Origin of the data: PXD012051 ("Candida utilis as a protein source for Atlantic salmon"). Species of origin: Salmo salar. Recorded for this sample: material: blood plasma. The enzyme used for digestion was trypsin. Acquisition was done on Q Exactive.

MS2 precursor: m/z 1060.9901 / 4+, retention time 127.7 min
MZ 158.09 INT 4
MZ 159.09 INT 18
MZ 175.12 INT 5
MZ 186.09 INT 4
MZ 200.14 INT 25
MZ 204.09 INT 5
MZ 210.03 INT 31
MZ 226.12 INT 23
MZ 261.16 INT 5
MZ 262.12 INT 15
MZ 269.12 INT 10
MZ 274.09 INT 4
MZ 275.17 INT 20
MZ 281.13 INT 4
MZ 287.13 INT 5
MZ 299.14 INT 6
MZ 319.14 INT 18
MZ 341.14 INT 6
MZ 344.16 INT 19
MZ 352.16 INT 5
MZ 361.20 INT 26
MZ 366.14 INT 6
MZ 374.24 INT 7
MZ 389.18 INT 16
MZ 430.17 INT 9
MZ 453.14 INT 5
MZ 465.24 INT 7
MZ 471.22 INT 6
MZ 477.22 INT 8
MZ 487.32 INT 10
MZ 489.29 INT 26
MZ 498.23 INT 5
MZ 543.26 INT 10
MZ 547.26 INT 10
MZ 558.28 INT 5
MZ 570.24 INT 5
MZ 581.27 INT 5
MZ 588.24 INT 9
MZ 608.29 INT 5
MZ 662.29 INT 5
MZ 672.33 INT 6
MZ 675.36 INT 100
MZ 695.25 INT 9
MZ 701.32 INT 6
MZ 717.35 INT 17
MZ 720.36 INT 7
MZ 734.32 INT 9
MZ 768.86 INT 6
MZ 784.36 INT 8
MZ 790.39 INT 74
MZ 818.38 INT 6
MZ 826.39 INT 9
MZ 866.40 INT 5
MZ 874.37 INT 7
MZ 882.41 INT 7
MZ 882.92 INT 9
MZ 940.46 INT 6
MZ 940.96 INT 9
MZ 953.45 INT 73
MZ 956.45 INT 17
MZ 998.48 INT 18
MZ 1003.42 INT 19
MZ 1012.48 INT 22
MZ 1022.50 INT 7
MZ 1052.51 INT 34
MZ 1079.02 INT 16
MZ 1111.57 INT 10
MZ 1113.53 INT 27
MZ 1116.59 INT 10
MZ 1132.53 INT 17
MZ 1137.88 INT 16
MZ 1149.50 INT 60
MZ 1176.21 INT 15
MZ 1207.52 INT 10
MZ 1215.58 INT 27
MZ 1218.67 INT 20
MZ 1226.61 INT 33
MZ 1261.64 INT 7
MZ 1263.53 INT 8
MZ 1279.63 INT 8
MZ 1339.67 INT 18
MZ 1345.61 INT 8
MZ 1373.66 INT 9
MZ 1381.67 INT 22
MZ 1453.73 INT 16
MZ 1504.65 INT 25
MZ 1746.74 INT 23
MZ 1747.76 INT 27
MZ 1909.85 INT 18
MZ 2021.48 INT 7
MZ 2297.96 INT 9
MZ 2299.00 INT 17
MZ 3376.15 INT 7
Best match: GTQGFNILTGEFVDHVLDPQYYGGQC[+57.0215]EYVYN[+0.9840]GEWRK
Confidence: 0.90
PTMs: carbamidomethylation on C26 and deamidation on N31 | Chemical formula: C192H270N48O60S | Calculated monoisotopic mass: 4239.9273 Da | Precursor mass error: +1.0 ppm | Intensity explained: 48% | Bonds covered: 13 of 35 | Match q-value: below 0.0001 | Protein match: Complement component C8 alpha chain (c8a, A0A1S3LZ65) | Protein positions: 184-219 | Protein's organism: Salmo salar | Residues whose order the peaks leave open: G1-Q3, F5-V16, L17-D18, Q20-Y22, G23-Q25, C26-E27, G32-E33, W34-K36
Fragment matches:
158.09	internal QG-CO
159.09	W immonium
186.09	internal QG
226.12	internal PQ
262.12	internal FN
269.12	b3-H2O
287.13	b3
319.14	internal GFN
341.14	internal DPQ
344.16	b4
352.16	internal VDH
389.18	internal PQY
453.14	internal C[+57.0215]EY
465.24	internal DHVL
477.22	y7++
489.29	y3
588.24	b6-NH3
608.29	y9++
675.36	y5
701.32	b7-NH3
734.32	y17+++
790.39	y6
953.45	y7
1012.48	b19-NH3++
1052.51	y8
1149.50	y18++
1215.58	y9
1263.53	y20++
1504.65	y11
1746.74	y14
2297.96	y18